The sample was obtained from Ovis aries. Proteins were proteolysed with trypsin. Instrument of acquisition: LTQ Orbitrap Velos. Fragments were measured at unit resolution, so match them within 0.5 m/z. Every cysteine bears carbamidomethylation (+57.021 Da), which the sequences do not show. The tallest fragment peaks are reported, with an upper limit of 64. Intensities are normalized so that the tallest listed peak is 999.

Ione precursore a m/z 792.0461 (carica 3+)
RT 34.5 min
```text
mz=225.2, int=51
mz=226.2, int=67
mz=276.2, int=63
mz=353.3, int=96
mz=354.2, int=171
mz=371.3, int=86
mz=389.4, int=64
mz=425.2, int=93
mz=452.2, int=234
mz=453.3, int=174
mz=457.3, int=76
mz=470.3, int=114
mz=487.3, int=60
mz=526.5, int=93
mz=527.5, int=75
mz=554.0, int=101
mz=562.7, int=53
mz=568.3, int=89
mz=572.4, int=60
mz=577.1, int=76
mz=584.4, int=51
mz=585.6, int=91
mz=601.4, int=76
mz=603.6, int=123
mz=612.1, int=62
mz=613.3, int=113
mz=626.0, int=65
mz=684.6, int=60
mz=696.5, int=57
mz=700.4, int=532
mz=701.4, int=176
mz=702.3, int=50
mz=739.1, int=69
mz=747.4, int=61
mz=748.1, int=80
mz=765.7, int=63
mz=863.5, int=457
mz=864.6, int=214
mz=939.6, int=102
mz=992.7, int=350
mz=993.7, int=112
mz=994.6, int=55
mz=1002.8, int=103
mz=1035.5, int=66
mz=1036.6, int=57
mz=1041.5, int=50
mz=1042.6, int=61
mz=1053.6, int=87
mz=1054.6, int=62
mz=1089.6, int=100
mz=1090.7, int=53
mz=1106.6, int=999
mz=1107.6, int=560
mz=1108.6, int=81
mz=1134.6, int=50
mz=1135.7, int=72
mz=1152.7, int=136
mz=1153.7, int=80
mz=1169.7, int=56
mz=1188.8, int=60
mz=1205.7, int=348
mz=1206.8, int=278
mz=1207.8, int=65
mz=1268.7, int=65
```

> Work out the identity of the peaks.
| m/z | ion |
|---|---|
| 276.2 | y2 +EK |
| 389.4 | y3 +L |
| 526.5 | y4 +H |
| 613.3 | y5 +S |
| 700.4 | y6 +S |
| 863.5 | y7 +Y |
| 992.7 | y8 +E |
| 1106.6 | y9 +N |
| 554.0 | y9++ |
| 1205.7 | y10 +V |
| 603.6 | y10++ |
| 1002.8 | y17++ |
| 371.3 | b3 +QNQ |
| 470.3 | b4 +V |
| 1169.7 | b10 |
| 585.6 | b10++ |
| 1268.7 | b11 +V |
| 1089.6 | y9-NH3 |
| 225.2 | b2-H2O |
| 226.2 | b2-NH3 |
| 353.3 | b3-H2O |
| 354.2 | b3-NH3 |
| 452.2 | b4-H2O |
| 696.5 | b6-NH3 |
| 626.0 | b11-H2O++ |
| 747.4 | b13-H2O++ |
| 1042.6 | a9 |
| 701.4 | y6 isotope |
| 864.6 | y7 isotope |
| 1090.7 | y9-NH3 isotope |
| 1107.6 | y9 isotope |
| 1206.8 | y10 isotope |

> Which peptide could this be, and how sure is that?
QNQVKDNENVVNEYSSHLEK (0.99)

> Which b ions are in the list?
b3, b4, b10 and b11.

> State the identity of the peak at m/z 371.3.
m/z 371.3 is due to b3, that is, the first 3 residues (QNQ), charge 1+.

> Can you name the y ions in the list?
y2, y3, y4, y5, y6, y7, y8, y9, y10 and y17.